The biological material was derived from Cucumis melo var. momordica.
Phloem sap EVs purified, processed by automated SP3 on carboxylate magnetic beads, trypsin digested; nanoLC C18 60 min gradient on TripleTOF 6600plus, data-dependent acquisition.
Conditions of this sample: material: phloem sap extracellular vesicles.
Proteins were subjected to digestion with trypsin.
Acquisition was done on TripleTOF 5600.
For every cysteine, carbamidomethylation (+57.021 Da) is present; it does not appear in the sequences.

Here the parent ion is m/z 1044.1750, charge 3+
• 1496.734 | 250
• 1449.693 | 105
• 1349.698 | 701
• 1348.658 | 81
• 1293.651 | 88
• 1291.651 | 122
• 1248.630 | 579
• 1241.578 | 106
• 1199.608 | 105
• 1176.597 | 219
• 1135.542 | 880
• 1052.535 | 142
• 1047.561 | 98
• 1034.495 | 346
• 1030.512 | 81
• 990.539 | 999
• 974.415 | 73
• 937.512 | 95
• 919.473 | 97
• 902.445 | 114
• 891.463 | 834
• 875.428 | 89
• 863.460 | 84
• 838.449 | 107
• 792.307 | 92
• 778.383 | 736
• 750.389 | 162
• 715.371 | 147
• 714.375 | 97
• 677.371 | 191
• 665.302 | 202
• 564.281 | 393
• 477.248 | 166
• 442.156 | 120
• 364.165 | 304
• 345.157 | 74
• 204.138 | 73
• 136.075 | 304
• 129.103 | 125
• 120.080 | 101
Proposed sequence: HAGDLGNIIVGEDGTANFTITDNQISLCGK
Conf.: firm, 99%
Monoisotopic mass: 3129.5037 Da
Precursor error: -0.2 ppm
Matched intensity: 81%
Backbone bonds with an ion: 19 of 29
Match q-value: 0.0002
Protein: Superoxide dismutase [Cu-Zn] (E5676_scaffold16G003320, A0A5D3CDY4)
Measured neutral mass: 3129.503 Da
Marked peaks:
364.165	y3
477.248	y4
564.281	y5
677.371	y6
919.473	y8
1034.495	y9
1135.542	y10
1248.630	y11
1349.698	y12
1496.734	y13
665.302	b7
778.383	b8
891.463	b9
990.539	b10
1047.561	b11
1176.597	b12
1291.651	b13
1348.658	b14
1449.693	b15
129.103	y1-H2O
902.445	y8-NH3
1030.512	b11-NH3
750.389	a8
120.080	imm F